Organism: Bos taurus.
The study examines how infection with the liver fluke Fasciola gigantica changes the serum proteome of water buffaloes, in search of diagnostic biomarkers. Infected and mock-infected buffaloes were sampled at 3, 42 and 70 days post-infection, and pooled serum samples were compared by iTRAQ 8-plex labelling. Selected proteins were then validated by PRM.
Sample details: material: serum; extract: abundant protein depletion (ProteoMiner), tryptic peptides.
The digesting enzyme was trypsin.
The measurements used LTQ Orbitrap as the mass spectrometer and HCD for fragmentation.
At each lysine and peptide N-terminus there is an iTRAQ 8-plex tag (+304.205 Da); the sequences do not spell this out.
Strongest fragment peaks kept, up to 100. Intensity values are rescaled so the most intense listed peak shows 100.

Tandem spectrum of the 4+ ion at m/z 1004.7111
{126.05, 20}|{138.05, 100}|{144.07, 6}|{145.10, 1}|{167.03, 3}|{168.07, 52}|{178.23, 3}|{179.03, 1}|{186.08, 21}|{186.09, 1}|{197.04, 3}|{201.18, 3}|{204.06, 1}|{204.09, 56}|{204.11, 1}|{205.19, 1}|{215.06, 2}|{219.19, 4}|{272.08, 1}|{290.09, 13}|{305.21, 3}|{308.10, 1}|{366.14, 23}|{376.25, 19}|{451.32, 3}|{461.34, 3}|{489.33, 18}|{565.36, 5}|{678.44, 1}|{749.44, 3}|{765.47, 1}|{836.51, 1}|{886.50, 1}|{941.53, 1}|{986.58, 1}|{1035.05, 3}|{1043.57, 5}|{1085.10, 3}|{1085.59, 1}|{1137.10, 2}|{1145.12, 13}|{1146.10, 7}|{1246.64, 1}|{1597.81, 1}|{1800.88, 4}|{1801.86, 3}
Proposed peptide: AIPYHSYN(HexNAc4Hex5NeuGc1)ASINK (confidence 90%)
Error: -0.9 ppm | Explained intensity: 83% | Precursor neutral mass: 4014.815 Da | Order taken from the database: P3-Y4, S6-N8
Labelled peaks:
- 138.05: HexNAc fragment
- 144.07: HexNAc fragment
- 168.07: HexNAc-2H2O
- 186.08: HexNAc-H2O
- 204.09: HexNAc
- 290.09: NeuGc-H2O
- 305.21: intact tag
- 308.10: NeuGc
- 366.14: HexHexNAc
- 376.25: b1
- 451.32: y1
- 461.34: a2
- 489.33: b2
- 565.36: y2
- 678.44: y3
- 749.44: b4
- 765.47: y4
- 836.51: y5
- 886.50: b5
- 1043.57: Y0^2
- 1145.12: Y1^2
- 1246.64: Y2^2
- 1597.81: y11